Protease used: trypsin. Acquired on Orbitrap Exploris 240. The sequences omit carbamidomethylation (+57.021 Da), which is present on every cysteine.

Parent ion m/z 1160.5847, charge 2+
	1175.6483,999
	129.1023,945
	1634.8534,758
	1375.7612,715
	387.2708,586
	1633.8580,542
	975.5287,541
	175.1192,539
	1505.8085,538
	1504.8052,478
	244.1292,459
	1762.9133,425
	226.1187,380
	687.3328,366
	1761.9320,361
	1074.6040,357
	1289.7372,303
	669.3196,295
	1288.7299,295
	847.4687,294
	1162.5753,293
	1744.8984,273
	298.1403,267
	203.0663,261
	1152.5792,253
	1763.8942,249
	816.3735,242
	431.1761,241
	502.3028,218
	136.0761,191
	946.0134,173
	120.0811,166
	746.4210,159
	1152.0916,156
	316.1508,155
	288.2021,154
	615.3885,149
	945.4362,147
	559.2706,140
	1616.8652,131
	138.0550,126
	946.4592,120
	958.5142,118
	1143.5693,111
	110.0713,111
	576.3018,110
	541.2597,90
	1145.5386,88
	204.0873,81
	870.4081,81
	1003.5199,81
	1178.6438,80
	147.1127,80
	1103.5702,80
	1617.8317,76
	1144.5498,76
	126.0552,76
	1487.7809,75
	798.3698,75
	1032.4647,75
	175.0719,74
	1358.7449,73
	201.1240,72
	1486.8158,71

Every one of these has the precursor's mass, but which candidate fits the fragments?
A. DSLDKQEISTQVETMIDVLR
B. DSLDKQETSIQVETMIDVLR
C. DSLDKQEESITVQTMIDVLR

Choice C (DSLDKQEESITVQTMIDVLR).

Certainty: 0.99
What each peak is: 175.07 [a2]; 175.12 [y1]; 201.12 [int. SL]; 203.07 [b2]; 244.13 [int. DK]; 288.20 [y2]; 298.14 [b3-H2O]; 316.15 [b3]; 387.27 [y3]; 431.18 [b4]; 502.30 [y4]; 541.26 [b5-H2O]; 559.27 [b5]; 615.39 [y5]; 669.32 [b6-H2O]; 687.33 [b6]; 746.42 [y6]; 798.37 [b7-H2O]; 816.37 [b7]; 847.47 [y7]; 958.51 [y8-NH3]; 975.53 [y8]; 1032.46 [b9]; 1074.60 [y9]; 1145.54 [b10]; 1152.09 [p-NH3++]; 1175.65 [y10]; 1288.73 [y11]; 1289.74 [y11 isotope]; 1358.74 [y12-NH3]; 1375.76 [y12]; 1486.82 [y13-H2O]; 1487.78 [y13-NH3]; 1504.81 [y13]; 1505.81 [y13 isotope]; 1633.86 [y14]; 1634.85 [y14 isotope]; 1744.90 [y15-NH3]; 1761.93 [y15]